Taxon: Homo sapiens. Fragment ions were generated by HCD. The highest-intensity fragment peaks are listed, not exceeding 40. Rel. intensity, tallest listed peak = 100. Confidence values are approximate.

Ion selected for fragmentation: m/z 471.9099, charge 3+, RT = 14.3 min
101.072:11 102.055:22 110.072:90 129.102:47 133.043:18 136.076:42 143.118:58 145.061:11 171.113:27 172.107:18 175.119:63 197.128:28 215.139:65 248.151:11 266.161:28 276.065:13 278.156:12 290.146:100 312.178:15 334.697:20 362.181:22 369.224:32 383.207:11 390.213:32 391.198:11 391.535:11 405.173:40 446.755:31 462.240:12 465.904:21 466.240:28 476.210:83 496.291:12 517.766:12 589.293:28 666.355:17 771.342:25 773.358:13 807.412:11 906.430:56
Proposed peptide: EIHKPGYLAN(+0.98)DR (0.99)
Modifications: deamidation on N10
Theoretical neutral mass: 1412.7048 Da
Matched intensity: 61%
Backbone bonds with an ion: 8 of 11
Protein: Radixin (RDX, P35241)
Location: 140-151
Species: Homo sapiens
Residues whose order the peaks leave open: E1-I2, P5-Y7
Peak annotations:
101.072 11 ?
102.055 22 a1
110.072 90 immonium H
129.102 47 ?
133.043 18 ?
136.076 42 immonium Y
143.118 58 ?
145.061 11 ?
171.113 27 ?
172.107 18 ?
175.119 63 y1
197.128 28 ?
215.139 65 a2
248.151 11 ?
266.161 28 int(HK)
276.065 13 ?
278.156 12 ?
290.146 100 y2
312.178 15 ?
334.697 20 ?
362.181 22 b3-H2O
369.224 32 ?
383.207 11 ?
390.213 32 ?
391.198 11 y10+++
391.535 11 y10+++ isotope
405.173 40 y3
446.755 31 ?
462.240 12 ?
465.904 21 precursor-H2O+++
466.240 28 precursor-H2O+++ isotope
476.210 83 y4
496.291 12 ?
517.766 12 y9++
589.293 28 y5
666.355 17 ?
771.342 25 ?
773.358 13 ?
807.412 11 b7-H2O
906.430 56 y8